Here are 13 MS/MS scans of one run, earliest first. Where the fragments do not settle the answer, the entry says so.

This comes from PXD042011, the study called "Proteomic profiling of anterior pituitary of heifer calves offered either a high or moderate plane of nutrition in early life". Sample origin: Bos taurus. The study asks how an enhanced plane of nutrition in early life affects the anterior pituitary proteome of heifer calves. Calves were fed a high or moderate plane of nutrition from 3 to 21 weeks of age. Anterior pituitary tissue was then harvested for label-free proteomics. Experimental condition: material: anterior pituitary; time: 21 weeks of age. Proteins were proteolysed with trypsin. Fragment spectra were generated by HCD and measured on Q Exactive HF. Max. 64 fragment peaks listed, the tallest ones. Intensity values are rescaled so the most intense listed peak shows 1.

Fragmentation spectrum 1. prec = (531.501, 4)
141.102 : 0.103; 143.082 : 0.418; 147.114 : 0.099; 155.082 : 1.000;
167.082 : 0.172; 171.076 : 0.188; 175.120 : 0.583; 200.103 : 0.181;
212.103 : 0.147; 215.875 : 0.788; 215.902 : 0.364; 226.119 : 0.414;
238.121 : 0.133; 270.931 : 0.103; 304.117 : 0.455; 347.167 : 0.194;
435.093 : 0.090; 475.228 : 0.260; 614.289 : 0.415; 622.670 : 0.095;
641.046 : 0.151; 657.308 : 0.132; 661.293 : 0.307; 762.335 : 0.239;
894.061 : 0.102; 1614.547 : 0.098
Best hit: not identified
Precursor neutral mass: 2121.975 Da

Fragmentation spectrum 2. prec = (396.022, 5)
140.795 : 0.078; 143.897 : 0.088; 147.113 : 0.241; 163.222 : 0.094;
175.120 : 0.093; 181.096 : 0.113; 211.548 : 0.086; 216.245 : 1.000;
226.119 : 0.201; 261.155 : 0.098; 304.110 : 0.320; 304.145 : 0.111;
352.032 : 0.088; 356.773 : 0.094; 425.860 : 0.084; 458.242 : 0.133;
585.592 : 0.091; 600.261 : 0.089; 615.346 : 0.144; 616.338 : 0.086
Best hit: unknown
Precursor neutral mass: 1975.074 Da

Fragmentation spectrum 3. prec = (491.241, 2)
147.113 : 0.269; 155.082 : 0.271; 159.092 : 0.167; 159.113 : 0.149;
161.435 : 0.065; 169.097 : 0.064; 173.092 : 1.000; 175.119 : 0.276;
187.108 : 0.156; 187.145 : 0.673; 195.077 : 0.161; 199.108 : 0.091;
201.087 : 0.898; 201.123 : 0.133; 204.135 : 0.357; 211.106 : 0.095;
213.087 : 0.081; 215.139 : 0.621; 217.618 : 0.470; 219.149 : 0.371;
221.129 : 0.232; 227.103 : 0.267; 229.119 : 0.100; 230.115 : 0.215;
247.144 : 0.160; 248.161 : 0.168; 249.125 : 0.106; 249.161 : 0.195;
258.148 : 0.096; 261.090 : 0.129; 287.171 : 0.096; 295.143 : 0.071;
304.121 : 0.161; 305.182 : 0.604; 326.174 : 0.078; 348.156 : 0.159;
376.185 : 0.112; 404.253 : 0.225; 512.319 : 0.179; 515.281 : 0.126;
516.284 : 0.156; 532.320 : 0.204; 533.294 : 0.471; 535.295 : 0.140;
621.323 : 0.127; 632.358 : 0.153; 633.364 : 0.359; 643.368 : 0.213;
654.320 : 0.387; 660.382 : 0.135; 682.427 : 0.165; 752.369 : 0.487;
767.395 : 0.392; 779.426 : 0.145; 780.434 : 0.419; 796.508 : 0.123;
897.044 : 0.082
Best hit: TQMEMLTK (low)
Precursor neutral mass: 980.467 Da
Labelled peaks: y1 +K at 147.11, y2 +T at 248.16, y5 +EML at 621.32, y6 +M at 752.37, b2 +TQ at 230.12, b2-NH3 at 213.09
Probably mixed in: RLLELGPKPEVAQQTRK, 4+, precursor 491.54. Ions: b4 at 512.32, y4 at 532.32, y5 at 660.38, b6 at 682.43

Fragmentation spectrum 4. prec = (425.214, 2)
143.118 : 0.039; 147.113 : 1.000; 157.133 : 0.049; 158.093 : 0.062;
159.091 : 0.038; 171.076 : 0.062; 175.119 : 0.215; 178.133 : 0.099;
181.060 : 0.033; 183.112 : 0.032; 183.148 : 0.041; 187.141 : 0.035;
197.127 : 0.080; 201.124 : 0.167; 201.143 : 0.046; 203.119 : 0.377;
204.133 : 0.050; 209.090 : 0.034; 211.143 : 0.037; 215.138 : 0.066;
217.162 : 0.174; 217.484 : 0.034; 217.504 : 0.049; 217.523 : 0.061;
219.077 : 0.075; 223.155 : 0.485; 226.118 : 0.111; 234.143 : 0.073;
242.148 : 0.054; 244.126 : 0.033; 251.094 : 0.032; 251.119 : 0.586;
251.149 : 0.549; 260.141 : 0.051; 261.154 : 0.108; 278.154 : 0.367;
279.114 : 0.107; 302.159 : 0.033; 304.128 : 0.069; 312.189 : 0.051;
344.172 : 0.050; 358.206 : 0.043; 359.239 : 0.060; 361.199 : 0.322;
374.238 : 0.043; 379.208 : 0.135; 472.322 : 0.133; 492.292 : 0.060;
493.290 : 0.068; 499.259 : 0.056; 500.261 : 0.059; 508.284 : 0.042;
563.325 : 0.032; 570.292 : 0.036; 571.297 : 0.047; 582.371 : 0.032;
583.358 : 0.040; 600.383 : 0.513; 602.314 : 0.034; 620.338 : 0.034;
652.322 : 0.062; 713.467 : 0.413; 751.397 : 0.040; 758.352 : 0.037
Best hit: none found
Precursor neutral mass: 848.413 Da

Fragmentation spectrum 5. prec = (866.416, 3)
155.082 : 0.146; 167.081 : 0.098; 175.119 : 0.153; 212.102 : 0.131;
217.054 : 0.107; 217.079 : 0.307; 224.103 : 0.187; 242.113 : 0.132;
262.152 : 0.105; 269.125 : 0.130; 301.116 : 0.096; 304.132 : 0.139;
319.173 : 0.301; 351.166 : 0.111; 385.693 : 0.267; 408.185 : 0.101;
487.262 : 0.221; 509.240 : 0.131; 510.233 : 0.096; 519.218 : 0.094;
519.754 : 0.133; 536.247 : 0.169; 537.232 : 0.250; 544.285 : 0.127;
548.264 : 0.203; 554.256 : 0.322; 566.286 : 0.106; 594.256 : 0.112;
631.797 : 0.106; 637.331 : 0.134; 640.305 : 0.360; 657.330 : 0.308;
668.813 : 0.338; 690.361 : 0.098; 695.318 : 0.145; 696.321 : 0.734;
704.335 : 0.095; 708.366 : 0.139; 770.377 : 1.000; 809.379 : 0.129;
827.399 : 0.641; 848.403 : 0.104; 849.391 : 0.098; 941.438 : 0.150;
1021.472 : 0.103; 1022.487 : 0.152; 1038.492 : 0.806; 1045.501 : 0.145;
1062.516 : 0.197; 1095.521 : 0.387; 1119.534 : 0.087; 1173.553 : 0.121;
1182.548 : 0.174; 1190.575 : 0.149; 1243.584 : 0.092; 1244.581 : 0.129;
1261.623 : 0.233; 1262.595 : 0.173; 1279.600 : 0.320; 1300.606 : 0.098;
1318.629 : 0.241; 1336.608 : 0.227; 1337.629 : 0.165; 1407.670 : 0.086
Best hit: not identified
Precursor neutral mass: 2596.226 Da

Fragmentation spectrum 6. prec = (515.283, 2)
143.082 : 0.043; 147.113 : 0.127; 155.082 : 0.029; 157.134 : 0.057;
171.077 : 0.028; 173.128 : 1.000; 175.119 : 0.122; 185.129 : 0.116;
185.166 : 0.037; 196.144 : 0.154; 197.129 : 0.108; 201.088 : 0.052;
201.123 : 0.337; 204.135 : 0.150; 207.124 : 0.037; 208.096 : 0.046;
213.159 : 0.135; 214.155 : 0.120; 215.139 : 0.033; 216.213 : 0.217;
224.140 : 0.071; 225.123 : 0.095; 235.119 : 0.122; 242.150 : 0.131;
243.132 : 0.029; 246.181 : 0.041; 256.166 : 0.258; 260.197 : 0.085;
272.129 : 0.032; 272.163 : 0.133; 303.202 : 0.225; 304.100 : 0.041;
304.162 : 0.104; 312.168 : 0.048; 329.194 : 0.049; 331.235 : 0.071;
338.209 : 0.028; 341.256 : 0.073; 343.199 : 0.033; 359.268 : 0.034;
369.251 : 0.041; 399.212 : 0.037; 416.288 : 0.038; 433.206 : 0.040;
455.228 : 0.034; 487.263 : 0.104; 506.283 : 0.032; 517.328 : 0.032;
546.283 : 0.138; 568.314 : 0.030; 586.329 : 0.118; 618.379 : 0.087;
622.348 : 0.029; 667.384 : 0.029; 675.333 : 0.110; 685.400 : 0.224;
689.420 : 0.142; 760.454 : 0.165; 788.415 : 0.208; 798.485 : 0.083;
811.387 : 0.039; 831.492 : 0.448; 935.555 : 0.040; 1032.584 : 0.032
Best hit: QILELEER (high)
Calculated monoisotopic mass: 1028.5502 Da
Cleavages seen: 6 of 7
Precursor neutral mass: 1028.551 Da
Residues the ladder does not order: Q1-I2
Labelled peaks: y1 +R at 175.12, y2 +E at 304.16, y3 +E at 433.21, y4 +L at 546.28, y5 +E at 675.33, y6 +L at 788.42, b2 +QI at 242.15, b2-H2O at 224.14, b2-NH3 at 225.12, b3-NH3 at 338.21, a2 at 214.16, prec-H2O(2+) at 506.28
Probably mixed in: LQAEAPHIVVGTPGR, 3+, precursor 515.62. Ions: y3 at 329.19, y5 at 487.26, y6 at 586.33, y7 at 685.40, y8 at 798.49

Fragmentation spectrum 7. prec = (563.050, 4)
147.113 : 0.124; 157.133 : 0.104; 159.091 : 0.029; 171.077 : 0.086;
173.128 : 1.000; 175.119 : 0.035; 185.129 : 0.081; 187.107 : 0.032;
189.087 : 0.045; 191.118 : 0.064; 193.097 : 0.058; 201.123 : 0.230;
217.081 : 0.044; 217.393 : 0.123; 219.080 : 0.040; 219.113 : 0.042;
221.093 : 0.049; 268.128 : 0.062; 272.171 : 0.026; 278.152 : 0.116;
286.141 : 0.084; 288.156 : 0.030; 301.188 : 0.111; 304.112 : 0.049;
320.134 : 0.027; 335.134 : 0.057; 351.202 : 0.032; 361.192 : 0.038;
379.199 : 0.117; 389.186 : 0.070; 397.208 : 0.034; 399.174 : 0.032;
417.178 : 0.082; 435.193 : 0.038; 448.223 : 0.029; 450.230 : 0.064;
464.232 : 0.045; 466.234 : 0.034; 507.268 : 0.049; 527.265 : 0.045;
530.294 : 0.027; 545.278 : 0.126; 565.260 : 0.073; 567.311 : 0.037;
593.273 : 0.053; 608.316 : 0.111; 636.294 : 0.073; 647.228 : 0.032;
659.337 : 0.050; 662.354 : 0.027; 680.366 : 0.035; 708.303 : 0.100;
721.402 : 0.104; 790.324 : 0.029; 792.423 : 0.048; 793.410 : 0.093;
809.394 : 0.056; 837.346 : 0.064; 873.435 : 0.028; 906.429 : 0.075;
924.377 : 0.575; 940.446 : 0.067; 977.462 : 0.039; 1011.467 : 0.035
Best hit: IPRHELTEISTVDVETQPGK (moderate)
Precursor neutral mass: 2248.171 Da
Labelled peaks: y1 +K at 147.11, y3 +PG at 301.19, y5 +TQ at 530.29, y6 +E at 659.34, y8 +DV at 873.44, y2-NH3 at 187.11, b3-H2O(2+) at 175.12, b12-NH3(2+) at 680.37
Probably mixed in: DMGYHVSMMADSTSR, 3+, precursor 563.24. Ions: y4 at 450.23, y5 at 565.26, y6 at 636.29, b7 at 790.32

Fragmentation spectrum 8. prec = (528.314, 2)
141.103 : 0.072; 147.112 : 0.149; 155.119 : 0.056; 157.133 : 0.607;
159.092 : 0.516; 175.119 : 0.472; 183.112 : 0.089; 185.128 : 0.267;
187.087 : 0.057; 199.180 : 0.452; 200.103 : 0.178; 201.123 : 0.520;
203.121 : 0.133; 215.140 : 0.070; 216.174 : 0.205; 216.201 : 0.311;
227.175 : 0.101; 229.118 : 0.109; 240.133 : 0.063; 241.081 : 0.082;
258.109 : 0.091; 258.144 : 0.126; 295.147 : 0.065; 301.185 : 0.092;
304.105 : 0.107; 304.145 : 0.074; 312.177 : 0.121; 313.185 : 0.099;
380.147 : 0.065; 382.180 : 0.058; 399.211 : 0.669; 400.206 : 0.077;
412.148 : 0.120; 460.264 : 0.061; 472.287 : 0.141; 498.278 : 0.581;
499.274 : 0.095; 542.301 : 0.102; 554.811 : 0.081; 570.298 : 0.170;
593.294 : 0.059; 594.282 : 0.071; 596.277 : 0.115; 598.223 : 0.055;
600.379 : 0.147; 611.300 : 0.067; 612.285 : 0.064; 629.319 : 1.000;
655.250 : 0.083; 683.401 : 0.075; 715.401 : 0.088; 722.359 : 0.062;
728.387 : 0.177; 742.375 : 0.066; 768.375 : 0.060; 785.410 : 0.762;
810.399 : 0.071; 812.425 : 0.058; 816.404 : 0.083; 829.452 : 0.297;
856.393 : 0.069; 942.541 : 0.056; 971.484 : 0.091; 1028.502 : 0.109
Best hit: IINDGAAILR (high)
Calculated monoisotopic mass: 1054.6135 Da
Cleavages seen: 5 of 9
Precursor neutral mass: 1054.613 Da
Residues the ladder does not order: G5-L9
Labelled peaks: y1 +R at 175.12, y6 at 600.38, y7 +D at 715.40, y8 +N at 829.45, y9 +I at 942.54, b2 +II at 227.18, y8-NH3 at 812.43, a2 at 199.18

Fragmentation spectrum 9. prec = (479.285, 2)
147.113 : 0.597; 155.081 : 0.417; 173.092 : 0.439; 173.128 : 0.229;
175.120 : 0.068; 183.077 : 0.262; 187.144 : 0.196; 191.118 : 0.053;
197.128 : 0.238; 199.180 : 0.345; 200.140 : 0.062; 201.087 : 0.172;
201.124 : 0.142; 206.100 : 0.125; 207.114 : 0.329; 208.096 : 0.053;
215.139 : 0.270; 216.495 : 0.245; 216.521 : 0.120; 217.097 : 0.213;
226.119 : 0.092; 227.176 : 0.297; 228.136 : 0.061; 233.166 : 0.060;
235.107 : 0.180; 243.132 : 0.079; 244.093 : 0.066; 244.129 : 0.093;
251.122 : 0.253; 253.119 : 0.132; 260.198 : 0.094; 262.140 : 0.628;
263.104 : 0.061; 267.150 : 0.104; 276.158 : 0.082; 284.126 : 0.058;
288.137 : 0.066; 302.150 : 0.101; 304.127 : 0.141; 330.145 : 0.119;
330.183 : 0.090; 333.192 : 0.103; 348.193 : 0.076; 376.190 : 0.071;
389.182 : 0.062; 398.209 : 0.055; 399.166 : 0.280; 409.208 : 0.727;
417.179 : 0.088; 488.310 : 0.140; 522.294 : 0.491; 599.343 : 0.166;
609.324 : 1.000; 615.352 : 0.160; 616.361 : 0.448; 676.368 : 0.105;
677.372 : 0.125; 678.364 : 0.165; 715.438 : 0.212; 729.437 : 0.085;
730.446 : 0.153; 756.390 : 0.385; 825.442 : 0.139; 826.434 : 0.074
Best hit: ELVQDLLK (moderate)
Precursor neutral mass: 956.555 Da
Labelled peaks: y1 +K at 147.11, y2 +L at 260.20, y4 +DL at 488.31, y5 +Q at 616.36, y6 +V at 715.44, b2 +EL at 243.13, y5-NH3 at 599.34, a2 at 215.14
Probably mixed in: EAFSLFDK, 2+, precursor 478.74. Ions: b2 at 201.09, y2 at 262.14, y3 at 409.21, y4 at 522.29, y5 at 609.32, y6 at 756.39

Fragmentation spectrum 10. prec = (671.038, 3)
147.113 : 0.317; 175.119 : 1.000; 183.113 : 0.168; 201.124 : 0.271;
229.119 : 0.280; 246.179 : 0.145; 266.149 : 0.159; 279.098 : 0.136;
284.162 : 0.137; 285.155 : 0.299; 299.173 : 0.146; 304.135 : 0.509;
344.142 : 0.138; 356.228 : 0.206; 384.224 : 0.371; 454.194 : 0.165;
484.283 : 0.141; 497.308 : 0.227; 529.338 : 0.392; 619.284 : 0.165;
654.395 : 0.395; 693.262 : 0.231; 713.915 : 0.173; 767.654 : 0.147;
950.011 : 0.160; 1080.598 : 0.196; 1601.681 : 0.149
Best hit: LDDQIFLNRNPGVPSVVK (high)
Calculated monoisotopic mass: 2010.0898 Da
Cleavages seen: 6 of 17
Precursor neutral mass: 2010.092 Da
Residues the ladder does not order: L1-D2, Q4-I5, F6-V13, P14-V16
Labelled peaks: y1 +K at 147.11, y2 +V at 246.18, y5 +PSV at 529.34, y13(2+) at 713.92, b2 +LD at 229.12, b3 +D at 344.14, b4-H2O at 454.19, a2 at 201.12, int VPS-H2O at 266.15, int VPS at 284.16

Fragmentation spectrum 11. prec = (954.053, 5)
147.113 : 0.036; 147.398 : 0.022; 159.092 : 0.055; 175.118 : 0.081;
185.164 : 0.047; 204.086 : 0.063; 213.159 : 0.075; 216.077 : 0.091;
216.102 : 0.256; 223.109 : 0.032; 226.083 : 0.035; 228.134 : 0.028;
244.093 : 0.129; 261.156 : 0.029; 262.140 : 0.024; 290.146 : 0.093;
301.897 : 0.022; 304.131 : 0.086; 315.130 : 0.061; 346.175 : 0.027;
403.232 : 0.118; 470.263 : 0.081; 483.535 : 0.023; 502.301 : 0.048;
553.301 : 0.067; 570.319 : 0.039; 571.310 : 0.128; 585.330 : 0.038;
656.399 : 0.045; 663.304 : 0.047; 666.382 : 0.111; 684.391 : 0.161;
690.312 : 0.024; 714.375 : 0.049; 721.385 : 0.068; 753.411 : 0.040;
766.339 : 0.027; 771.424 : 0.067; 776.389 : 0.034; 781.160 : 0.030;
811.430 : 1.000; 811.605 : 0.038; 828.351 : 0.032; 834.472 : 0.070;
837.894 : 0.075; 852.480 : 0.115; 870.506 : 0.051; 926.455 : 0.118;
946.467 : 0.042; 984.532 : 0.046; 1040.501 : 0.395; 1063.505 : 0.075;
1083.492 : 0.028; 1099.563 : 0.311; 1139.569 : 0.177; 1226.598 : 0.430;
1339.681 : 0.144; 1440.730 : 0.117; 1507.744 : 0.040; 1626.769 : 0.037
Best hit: unassigned
Precursor neutral mass: 4765.229 Da

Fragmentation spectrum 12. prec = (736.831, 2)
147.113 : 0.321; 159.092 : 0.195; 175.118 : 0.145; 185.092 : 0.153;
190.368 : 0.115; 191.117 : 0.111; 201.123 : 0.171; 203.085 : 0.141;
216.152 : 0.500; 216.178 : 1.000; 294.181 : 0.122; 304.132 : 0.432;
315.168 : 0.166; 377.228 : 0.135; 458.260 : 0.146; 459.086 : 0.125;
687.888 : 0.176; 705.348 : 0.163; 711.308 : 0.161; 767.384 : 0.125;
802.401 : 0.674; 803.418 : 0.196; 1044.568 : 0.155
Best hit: no reliable match
Precursor neutral mass: 1471.647 Da

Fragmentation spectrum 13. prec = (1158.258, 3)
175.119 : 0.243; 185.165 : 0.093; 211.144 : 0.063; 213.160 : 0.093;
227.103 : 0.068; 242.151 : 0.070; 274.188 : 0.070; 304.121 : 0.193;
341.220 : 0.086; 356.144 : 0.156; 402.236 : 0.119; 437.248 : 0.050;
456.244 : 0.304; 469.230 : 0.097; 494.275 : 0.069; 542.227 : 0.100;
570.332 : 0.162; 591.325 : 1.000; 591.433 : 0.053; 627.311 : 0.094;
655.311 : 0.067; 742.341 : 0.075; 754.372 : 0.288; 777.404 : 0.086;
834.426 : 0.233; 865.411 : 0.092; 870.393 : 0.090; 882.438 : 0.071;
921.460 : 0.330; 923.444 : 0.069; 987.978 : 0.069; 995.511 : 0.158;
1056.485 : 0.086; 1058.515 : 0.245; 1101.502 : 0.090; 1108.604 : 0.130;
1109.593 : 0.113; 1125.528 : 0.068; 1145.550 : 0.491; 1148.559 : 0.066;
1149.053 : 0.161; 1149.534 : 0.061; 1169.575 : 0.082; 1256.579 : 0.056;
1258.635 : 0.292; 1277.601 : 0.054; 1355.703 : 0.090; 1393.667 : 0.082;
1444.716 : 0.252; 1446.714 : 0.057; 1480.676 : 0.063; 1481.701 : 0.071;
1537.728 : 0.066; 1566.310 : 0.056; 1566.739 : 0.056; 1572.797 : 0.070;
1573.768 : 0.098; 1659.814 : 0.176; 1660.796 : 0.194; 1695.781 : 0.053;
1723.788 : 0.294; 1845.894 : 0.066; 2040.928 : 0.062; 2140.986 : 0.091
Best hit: no peptide assigned
Precursor neutral mass: 3471.752 Da
Several fragments fit a peptide of similar m/z: LPEEWSQWLSHSGWPGYVR, 2+, precursor 1157.56. Ions: y1 at 175.12, b2 at 211.14, y2 at 274.19, y3 at 437.25, b4 at 469.23, y4 at 494.28, y5 at 591.33, b5 at 655.31, b6 at 742.34, y6 at 777.40, y7 at 834.43, b7 at 870.39, y8 at 921.46, b8 at 1056.49, y9 at 1058.52, y10 at 1145.55, y11 at 1258.64, y12 at 1444.72, b12 at 1480.68, b14 at 1723.79, b17 at 2040.93